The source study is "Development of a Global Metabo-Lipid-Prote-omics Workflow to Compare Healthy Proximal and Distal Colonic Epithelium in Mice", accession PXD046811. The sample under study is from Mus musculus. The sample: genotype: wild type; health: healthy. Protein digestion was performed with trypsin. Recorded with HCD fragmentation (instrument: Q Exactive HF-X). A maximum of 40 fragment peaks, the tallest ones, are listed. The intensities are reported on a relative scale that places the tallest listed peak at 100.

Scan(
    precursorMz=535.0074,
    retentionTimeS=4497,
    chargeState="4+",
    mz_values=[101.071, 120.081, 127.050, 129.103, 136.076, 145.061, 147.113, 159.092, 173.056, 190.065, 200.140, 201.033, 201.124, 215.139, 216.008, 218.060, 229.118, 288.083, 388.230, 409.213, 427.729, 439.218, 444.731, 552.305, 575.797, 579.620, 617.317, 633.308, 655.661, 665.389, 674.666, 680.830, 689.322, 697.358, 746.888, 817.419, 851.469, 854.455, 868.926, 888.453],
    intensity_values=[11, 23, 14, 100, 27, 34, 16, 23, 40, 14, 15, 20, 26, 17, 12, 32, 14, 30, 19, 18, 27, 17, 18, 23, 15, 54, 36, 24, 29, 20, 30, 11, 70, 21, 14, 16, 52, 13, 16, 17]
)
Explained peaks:
689.322 → y6+
579.620 → y15+++
173.056 → b2+
617.317 → y16+++
145.061 → a2+
674.666 → y18+++
288.083 → b3+
655.661 → y17+++
136.076 → imm Y
201.124 → DL-CO internal
633.308 → y11++
697.358 → y12++
388.230 → y3+
409.213 → y7++
444.731 → y8++
888.453 → y8+
817.419 → y7+
868.926 → y15++
575.797 → y10++
200.140 → AK internal
229.118 → DL internal
746.888 → y13++
Possible identities:
  N[Deamidated]GDLDEVKDYVAKGEDVNR - highly likely
Molecular formula: C89H141N25O36
Theoretical neutral mass: 2135.9971 Da
Precursor error: +1.6 ppm
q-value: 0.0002
Organism: Mus musculus
Measured neutral mass: 2136.000 Da
Order not fixed by the main ion series: D5-E6, Y10-V11, G14-D16, V17-R19